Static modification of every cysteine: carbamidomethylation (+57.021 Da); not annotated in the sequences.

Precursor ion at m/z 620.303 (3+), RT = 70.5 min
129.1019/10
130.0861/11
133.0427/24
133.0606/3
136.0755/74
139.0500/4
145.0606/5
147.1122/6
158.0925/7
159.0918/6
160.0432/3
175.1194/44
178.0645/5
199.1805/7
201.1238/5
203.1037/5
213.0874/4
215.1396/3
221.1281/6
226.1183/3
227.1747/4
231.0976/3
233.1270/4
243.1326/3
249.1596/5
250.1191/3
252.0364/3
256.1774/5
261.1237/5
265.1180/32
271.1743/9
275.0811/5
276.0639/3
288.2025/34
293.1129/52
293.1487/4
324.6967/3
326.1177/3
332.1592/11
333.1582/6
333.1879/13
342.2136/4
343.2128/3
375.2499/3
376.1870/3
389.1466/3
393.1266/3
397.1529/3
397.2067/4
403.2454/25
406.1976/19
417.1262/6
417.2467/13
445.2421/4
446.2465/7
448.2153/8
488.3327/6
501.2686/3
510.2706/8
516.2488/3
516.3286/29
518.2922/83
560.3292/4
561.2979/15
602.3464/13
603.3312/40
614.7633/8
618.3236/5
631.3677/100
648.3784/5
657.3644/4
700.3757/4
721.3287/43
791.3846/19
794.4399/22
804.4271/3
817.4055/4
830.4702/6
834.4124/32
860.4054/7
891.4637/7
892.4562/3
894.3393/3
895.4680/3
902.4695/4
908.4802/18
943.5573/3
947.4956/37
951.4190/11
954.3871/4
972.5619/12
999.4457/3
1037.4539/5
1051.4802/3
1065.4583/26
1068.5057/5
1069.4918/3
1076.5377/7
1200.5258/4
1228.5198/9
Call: none found

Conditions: The biological source of the sample is Homo sapiens. Sample conditions: material: wound fluid; clinical group: fingertip amputation wound; treatment: silicone finger cap. Peptides were produced with trypsin as the protease. The measurements were made on Q Exactive HF.